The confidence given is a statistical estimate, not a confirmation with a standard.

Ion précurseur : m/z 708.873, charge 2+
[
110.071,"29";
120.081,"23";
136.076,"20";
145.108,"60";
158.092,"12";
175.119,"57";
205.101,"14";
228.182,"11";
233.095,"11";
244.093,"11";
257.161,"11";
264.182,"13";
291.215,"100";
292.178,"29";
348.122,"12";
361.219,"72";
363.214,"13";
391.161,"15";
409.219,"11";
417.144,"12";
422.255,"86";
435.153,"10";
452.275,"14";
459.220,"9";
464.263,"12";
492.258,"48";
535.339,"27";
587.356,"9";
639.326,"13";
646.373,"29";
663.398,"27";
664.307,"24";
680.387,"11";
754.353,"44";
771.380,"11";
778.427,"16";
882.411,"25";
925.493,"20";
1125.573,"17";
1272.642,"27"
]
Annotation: 120.081 is immonium F; 145.108 is cleaved tag; 244.093 is int. DQ; 264.182 is a1; 291.215 is y1; 292.178 is b1; 363.214 is b2; 391.161 is int. FDQ; 422.255 is y2; 464.263 is a3; 492.258 is b3; 535.339 is y3; 639.326 is b4; 646.373 is y4-NH3; 663.398 is y4; 754.353 is b5; 778.427 is y5; 882.411 is b6; 925.493 is y6; 1125.573 is y8
Rank 1: [iTRAQ4plex]-FAEFDQIMK[iTRAQ4plex]
Chance of being right: 99%
Alternatives: none found
Modifications: an iTRAQ 4-plex tag on the N-terminus and an iTRAQ 4-plex tag on K9 | Chemical formula: C60[13C]6H101N13[15N]2O17S | Calculated monoisotopic mass: 1415.7363 Da | Backbone bonds with an ion: 8 of 8 | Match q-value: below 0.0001 | Species: Mus musculus | Measured neutral mass: 1415.731 Da | Residues the ladder does not order: none

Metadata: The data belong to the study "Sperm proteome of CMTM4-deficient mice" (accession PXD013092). In terms of species, the sample is from Mus musculus. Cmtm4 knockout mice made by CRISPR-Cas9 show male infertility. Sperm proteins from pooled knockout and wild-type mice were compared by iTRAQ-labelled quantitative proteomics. Sample conditions: material: sperm; itraq mix: Cmtm4 knockout and wild type. The protease here was trypsin. Mass spectrometer: Q Exactive.